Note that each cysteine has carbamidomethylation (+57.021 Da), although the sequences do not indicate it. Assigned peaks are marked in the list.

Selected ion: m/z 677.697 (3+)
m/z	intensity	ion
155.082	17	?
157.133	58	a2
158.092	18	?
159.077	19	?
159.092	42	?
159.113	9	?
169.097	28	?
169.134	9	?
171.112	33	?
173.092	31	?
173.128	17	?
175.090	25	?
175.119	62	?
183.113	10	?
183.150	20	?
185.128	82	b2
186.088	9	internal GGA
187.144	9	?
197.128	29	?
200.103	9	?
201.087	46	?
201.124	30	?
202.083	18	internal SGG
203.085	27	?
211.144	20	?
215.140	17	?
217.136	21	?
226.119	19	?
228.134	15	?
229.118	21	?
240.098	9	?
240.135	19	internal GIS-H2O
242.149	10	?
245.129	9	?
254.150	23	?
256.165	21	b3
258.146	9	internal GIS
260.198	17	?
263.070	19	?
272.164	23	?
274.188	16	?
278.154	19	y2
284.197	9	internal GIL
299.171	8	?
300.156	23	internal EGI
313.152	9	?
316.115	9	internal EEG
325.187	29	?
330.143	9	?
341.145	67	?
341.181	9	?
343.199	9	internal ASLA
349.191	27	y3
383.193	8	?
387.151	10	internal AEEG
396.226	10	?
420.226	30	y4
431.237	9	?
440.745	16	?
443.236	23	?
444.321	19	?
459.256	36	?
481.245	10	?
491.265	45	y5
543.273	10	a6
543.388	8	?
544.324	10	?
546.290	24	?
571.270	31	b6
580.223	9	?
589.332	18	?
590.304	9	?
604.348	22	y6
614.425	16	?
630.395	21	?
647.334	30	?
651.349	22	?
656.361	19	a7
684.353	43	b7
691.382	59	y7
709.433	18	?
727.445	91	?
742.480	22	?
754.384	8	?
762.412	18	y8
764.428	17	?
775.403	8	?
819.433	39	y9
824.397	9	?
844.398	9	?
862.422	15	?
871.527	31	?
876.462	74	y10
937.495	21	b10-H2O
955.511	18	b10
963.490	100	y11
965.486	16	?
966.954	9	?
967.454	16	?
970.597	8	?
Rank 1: LAAEEGILTGISGGASLAAAMK - 99%
Theoretical neutral mass: 2030.0718 Da
Protein's organism: Ruegeria pomeroyi
Residues whose order the peaks leave open: L1-A2, E4-G6, L8-G10, M21-K22

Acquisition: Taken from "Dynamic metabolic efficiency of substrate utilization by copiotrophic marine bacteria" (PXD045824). Species in the dataset: Alteromonas macleodii and Ruegeria pomeroyi DSS-3. Sample details: strain: DSS-3; material: cells; medium: glucose + acetate. The peptides come from proteins digested with trypsin. The spectra were recorded on Orbitrap Fusion.